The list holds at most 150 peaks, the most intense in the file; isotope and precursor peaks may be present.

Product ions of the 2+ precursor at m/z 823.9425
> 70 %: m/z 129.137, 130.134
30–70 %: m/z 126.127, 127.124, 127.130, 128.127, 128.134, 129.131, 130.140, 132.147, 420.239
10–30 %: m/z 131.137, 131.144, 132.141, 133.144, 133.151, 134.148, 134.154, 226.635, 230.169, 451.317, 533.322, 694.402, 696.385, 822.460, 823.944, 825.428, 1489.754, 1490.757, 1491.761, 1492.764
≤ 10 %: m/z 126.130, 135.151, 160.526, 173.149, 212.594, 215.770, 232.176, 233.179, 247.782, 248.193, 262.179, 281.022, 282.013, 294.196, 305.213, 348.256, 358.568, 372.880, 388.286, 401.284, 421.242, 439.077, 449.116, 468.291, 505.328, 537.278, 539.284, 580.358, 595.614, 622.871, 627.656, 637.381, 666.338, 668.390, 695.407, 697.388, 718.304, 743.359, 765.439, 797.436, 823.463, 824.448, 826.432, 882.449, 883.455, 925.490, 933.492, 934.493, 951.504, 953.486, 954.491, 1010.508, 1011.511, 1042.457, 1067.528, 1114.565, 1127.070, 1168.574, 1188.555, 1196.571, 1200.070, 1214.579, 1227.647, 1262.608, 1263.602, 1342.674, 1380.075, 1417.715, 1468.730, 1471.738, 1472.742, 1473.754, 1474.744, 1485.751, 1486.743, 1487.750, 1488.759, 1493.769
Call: [TMTpro]-DLYEGAGGEK[TMTpro] [0.99]
PTMs: a TMTpro tag on the N-terminus and a TMTpro tag on K10; Chemical formula: C60[13C]14H117N13[15N]4O24; Monoisotopic mass: 1645.8808 Da; Error: -6.3 ppm; Intensity explained: 81%; Bonds covered: 8 of 9; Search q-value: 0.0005; Protein: Cardiomyopathy-associated protein 5 (Cmya5, E9QLJ0); Position in protein: 2810-2819
Fragment annotation: reporter (126.127), reporter (126.130), reporter (127.124), reporter (127.130), reporter (128.127), reporter (128.134), reporter (129.131), reporter (129.137), reporter (130.134), reporter (130.140), reporter (131.137), reporter (131.144), reporter (132.141), reporter (132.147), reporter (133.144), reporter (133.151), reporter (134.148), reporter (134.154), reporter (135.151), whole tag (305.213), b1 (420.239), b1 iso1 (421.242), y1 (451.317), a2 (505.328), b2 (533.322), y2 (580.358), y3 (637.381), a3 (668.390), y4 (694.402), y4 iso1 (695.407), b3 (696.385), b3 iso1 (697.388), y5 (765.439), p++ (823.944), p++ iso1 (824.448), b5 (882.449), b5 iso1 (883.455), a6 (925.490), y7-H2O (933.492), y7-H2O iso1 (934.493), y7 (951.504), b6 (953.486), b6 iso1 (954.491), b7 (1010.508), b7 iso1 (1011.511), b8 (1067.528), y8 (1114.565), a9 (1168.574), b9 (1196.571), y9 (1227.647)

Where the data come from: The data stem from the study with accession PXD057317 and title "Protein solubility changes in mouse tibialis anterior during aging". Species of origin: Mus musculus. Experimental condition: material: tibialis anterior muscle; fraction: 54. The proteins were cleaved with trypsin. The instrument in this experiment was Orbitrap Exploris 480; ions were fragmented by HCD.